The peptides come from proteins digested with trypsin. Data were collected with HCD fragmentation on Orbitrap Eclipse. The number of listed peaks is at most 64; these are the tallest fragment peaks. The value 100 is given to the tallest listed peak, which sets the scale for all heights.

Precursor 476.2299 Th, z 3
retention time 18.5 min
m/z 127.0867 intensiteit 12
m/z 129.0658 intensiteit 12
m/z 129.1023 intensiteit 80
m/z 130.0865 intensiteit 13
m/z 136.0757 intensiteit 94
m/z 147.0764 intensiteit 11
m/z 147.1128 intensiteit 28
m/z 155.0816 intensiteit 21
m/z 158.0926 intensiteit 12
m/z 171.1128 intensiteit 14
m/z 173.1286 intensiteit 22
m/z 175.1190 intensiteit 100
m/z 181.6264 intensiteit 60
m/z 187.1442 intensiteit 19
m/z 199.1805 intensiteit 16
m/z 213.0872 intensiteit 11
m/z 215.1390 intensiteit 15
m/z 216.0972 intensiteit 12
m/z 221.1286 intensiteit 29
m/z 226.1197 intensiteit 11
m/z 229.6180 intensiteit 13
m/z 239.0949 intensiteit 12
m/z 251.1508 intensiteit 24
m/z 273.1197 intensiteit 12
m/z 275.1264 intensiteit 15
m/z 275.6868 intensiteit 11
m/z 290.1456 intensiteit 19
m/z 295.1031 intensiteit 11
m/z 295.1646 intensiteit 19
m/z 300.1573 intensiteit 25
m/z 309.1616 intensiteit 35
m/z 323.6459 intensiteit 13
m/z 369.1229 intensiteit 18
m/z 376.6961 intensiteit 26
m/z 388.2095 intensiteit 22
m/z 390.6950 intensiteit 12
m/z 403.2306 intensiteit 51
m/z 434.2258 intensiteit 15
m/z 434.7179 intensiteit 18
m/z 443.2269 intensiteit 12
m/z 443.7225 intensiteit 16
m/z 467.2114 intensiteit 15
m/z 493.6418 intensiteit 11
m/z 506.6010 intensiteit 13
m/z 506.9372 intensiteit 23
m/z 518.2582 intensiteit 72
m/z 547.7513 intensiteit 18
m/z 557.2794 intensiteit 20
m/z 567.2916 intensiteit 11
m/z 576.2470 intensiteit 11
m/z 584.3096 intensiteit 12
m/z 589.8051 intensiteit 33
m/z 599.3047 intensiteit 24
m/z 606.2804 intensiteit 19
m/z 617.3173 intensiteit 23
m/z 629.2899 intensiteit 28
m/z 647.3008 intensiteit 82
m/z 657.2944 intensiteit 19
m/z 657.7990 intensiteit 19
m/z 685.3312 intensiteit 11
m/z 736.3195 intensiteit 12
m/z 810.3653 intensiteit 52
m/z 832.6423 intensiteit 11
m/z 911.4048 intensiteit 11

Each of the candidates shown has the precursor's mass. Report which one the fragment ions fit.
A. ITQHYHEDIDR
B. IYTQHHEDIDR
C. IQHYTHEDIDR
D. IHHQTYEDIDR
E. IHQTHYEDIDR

D, i.e. IHHQTYEDIDR. Counting the matched b and y ions gives 8 for A, 7 for B, 7 for C, 13 for D and 11 for E.

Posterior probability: 0.99
Peak labels: imm(Y) (136.0757); y1-NH3 (158.0926); y1 (175.1190); b2 (251.1508); y2-NH3 (273.1197); int. HH (275.1264); y2 (290.1456); b5-H2O^2 (300.1573); b5^2 (309.1616); b3 (388.2095); b6^2 (390.6950); y3 (403.2306); y4 (518.2582); b5-H2O (599.3047); b5 (617.3173); y5-H2O (629.2899); y5 (647.3008); y10^2 (657.2944); y10^2+i (657.7990); y6 (810.3653); y7 (911.4048)